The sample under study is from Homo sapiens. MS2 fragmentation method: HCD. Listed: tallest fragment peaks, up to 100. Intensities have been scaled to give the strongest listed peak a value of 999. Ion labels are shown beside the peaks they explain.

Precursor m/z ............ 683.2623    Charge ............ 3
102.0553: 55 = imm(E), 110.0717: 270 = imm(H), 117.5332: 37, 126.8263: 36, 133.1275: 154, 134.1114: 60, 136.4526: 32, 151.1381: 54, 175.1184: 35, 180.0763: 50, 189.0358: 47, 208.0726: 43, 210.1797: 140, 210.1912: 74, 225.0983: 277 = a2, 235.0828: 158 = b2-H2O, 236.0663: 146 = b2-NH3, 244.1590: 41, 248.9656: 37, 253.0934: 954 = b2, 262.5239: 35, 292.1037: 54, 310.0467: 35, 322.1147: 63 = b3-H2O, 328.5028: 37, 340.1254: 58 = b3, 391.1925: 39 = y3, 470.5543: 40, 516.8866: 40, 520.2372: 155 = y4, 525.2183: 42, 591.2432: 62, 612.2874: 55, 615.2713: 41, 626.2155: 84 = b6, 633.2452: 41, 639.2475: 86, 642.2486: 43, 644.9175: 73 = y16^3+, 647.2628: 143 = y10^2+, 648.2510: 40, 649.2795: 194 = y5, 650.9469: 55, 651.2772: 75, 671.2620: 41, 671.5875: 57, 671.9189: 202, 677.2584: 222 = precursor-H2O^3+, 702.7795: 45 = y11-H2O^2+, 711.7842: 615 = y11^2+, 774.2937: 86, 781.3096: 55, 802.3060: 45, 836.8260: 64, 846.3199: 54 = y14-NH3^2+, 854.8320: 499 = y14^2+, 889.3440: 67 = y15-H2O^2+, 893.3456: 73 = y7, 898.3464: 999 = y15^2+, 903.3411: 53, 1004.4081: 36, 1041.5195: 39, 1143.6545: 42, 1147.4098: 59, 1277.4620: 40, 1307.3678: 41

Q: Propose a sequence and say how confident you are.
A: N[Deamidated]HSGNDERDEEDEERES
Est. probability: 0.99